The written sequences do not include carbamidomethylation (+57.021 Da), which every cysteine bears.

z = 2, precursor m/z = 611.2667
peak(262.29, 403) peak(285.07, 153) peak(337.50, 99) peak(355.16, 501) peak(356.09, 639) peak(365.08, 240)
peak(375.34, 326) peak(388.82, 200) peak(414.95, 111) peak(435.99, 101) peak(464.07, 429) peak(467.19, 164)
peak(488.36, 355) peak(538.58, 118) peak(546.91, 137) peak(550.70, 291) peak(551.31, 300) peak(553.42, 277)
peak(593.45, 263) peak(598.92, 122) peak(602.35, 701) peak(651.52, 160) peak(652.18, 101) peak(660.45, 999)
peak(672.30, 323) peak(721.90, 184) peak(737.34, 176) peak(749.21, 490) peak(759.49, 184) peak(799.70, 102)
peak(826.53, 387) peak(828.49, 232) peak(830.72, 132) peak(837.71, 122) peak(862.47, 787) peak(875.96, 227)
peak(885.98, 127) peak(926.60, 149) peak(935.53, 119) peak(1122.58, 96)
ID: S(+79.97)AGS(+79.97)VTALLSR [98%]
Modifications: phosphorylation on S1 and phosphorylation on S4 | Theoretical neutral mass: 1220.5203 Da | Intensity explained: 45% | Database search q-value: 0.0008 | Residues whose order the peaks leave open: S1-G3, T6-A7, S10-R11
Assignments:
y2: 262.29
b4-H3PO4: 365.08
y3: 375.34
y8-H3PO4(2+): 414.95
y8(2+) or b5-H3PO4: 464.07
y4: 488.36
prec-H2O(2+): 602.35
y6: 660.45
y7: 759.49
y8-H3PO4: 828.49
b9-H3PO4: 862.47
y8: 926.60

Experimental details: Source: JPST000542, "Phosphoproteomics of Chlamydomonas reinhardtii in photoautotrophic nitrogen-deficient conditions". Phosphopeptide-enriched digests of Chlamydomonas cells analysed by LC-MS/MS on an LTQ Orbitrap. Sample details: organism: Chlamydomonas reinhardtii; material: cells; genotype: tar1-1 mutant; medium: photoautotrophic, nitrogen-deficient, air with 5% CO2. For digestion, trypsin was used. MS instrument: LTQ Orbitrap. MS2 resolution: low (0.5 m/z tolerance).